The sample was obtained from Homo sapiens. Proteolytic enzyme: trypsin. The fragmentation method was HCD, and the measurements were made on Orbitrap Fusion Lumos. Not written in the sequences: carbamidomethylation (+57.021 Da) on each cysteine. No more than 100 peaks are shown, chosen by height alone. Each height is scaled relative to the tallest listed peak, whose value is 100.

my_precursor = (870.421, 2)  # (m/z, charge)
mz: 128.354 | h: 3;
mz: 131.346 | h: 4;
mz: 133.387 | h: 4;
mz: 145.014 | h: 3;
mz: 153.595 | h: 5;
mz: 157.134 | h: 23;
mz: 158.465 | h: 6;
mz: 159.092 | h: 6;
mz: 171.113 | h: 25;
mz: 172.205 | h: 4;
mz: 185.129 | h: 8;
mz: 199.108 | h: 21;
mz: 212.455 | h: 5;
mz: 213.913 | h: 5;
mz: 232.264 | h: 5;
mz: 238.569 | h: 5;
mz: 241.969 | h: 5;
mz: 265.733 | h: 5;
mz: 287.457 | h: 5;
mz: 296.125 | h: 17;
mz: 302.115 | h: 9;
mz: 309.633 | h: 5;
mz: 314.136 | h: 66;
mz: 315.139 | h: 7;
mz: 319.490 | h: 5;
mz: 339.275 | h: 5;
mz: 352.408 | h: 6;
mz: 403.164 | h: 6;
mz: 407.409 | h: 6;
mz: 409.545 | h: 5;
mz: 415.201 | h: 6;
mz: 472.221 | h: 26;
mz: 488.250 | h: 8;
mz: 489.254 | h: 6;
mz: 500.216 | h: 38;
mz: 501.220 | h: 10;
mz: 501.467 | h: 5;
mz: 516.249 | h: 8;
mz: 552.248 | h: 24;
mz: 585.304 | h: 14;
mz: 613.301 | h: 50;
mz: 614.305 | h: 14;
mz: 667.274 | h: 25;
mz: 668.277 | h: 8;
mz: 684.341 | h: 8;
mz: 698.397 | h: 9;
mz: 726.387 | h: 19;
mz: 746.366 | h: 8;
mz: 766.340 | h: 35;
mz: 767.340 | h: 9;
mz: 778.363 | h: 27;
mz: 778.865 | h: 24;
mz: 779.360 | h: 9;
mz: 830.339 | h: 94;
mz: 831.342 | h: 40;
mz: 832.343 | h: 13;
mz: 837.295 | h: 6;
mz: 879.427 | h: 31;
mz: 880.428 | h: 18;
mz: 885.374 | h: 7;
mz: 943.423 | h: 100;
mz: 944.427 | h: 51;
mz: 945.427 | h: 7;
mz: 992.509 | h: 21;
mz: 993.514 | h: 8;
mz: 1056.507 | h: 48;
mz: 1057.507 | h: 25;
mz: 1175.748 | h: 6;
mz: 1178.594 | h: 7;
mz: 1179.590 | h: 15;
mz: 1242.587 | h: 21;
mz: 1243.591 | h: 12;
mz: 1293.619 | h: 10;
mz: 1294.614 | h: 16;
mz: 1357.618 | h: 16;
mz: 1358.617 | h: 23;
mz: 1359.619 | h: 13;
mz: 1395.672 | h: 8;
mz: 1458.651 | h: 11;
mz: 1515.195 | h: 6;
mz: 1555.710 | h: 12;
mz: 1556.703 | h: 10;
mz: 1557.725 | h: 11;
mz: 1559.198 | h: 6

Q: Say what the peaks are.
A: a2 at 157.134, immonium W at 159.092, int PT-CO at 171.113, b2 at 185.129, int PT at 199.108, int PTD-H2O at 296.125, int DW at 302.115, int PTD at 314.136, int PTD 13C at 315.139, int TDW at 403.164, int DWL at 415.201, y7^2+ at 472.221, y4-CH4SO at 488.250, int PTDW at 500.216, int PTDW 13C at 501.220, int TDWL at 516.249, y4 at 552.248, int PTDWL at 613.301, int PTDWL 13C at 614.305, y5 at 667.274, y5 13C at 668.277, b6 at 684.341, int PTDWLI at 726.387, y12-CH4SO^2+ at 746.366, y6-CH4SO at 766.340, y6-CH4SO 13C at 767.340, y12^2+ at 778.363, y12^2+ 13C at 778.865, y12^2+ 13C2 at 779.360, y6 at 830.339, y6 13C at 831.342, y6 13C2 at 832.343, y7-CH4SO at 879.427, y7-CH4SO 13C at 880.428, y7 at 943.423, y7 13C at 944.427, y7 13C2 at 945.427, y8-CH4SO at 992.509, y8-CH4SO 13C at 993.514, y8 at 1056.507, y8 13C at 1057.507, y9-CH4SO at 1178.594, y9 at 1242.587, y9 13C at 1243.591, y10-CH4SO at 1293.619, y10 at 1357.618, y10 13C at 1358.617, y10 13C2 at 1359.619, y11 at 1458.651, y12 at 1555.710, y12 13C at 1556.703

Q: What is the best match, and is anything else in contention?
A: {"ALPTDWLIYDEM[Oxidation]TR": 0.99}

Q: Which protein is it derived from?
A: 3'-5' RNA helicase YTHDC2 (YTHDC2, Q9H6S0), residues 1029 to 1042.